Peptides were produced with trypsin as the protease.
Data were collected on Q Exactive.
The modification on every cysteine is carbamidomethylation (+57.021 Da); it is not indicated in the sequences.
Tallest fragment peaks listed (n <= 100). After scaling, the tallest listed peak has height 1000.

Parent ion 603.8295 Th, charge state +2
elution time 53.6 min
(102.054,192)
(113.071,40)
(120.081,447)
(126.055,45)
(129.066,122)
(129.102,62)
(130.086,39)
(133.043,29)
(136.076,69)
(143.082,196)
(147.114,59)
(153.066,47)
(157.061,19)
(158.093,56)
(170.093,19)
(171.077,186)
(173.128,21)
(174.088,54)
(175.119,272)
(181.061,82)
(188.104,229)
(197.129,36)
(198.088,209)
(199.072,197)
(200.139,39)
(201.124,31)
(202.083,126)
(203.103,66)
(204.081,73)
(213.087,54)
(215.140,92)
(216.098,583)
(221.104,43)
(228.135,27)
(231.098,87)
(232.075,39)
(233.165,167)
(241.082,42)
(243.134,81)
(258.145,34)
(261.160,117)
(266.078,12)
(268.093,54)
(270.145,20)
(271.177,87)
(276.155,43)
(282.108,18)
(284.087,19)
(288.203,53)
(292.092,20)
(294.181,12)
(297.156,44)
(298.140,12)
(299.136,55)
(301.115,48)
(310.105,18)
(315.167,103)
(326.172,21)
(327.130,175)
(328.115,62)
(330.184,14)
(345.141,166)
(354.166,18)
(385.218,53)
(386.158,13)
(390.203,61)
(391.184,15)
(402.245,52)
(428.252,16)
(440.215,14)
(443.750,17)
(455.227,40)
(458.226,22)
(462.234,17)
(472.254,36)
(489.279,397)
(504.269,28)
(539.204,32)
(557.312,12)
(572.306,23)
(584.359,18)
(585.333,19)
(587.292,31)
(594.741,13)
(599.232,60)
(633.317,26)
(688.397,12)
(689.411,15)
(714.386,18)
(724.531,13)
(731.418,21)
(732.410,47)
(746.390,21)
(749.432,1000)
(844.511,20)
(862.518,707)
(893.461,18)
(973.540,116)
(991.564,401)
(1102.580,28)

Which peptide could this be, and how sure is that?
NTELFLSNLR
Assignment confidence: 99%

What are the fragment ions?
175.119 is y1 | 288.203 is y2 | 402.245 is y3 | 489.279 is y4 | 749.432 is y6 | 862.518 is y7 | 991.564 is y8 | 216.098 is b2 | 345.141 is b3 | 458.226 is b4 | 158.093 is y1-NH3 | 271.177 is y2-NH3 | 385.218 is y3-NH3 | 472.254 is y4-NH3 | 584.359 is y5-H2O | 585.333 is y5-NH3 | 731.418 is y6-H2O | 732.410 is y6-NH3 | 844.511 is y7-H2O | 973.540 is y8-H2O | 198.088 is b2-H2O | 199.072 is b2-NH3 | 327.130 is b3-H2O | 328.115 is b3-NH3 | 440.215 is b4-H2O | 188.104 is a2 | 173.128 is internal LS-CO | 200.139 is internal NL-CO | 201.124 is internal LS | 203.103 is internal TE-CO | 213.087 is internal TE-H2O | 215.140 is internal EL-CO | 228.135 is internal NL | 231.098 is internal TE | 233.165 is internal LF-CO | 243.134 is internal EL | 261.160 is internal LF | 390.203 is internal ELF | 428.252 is internal LSNL | 102.054 is imm. E | 120.081 is imm. F
Further peaks fit a co-eluting peptide: NSLFIEIDEK, charge 2, m/z 604.32; its peaks: 147.114 is y1 | 202.083 is b2 | 276.155 is y2 | 315.167 is b3 | 391.184 is y3 | 462.234 is b4 | 504.269 is y4 | 746.390 is y6 | 893.461 is y7